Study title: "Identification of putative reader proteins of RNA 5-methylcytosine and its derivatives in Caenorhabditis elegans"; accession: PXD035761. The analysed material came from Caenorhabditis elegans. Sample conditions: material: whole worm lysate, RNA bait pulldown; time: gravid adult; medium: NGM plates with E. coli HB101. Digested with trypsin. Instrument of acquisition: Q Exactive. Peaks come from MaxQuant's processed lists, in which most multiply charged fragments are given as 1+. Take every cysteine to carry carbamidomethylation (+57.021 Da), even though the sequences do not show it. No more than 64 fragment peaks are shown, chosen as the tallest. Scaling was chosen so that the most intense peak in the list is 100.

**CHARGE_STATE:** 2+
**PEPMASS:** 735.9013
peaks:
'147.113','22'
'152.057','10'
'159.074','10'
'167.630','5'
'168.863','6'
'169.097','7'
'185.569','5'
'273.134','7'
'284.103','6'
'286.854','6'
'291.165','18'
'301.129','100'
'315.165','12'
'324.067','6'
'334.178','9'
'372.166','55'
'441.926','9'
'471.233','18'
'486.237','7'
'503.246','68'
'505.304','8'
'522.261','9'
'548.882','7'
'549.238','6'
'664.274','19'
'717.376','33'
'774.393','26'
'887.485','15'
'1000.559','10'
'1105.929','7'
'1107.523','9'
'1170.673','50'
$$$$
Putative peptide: YHAVIIGPN(deam)GSTIK (confidence 0.95)
Modified residues: deamidation on N9
Formula: C67H107N17O20
Precursor error: +0.1 ppm
Bonds covered: 8 of 13
From protein: K Homology domain-containing protein (imph-1, K8FE02)
Protein positions: 321-334
Assignments:
  147.11 y_1
  505.30 y_5
  717.38 y_7
  774.39 y_8
  887.49 y_9
  1000.56 y_10
  1170.67 y_12
  301.13 b_2
  372.17 b_3
  471.23 b_4
  273.13 a_2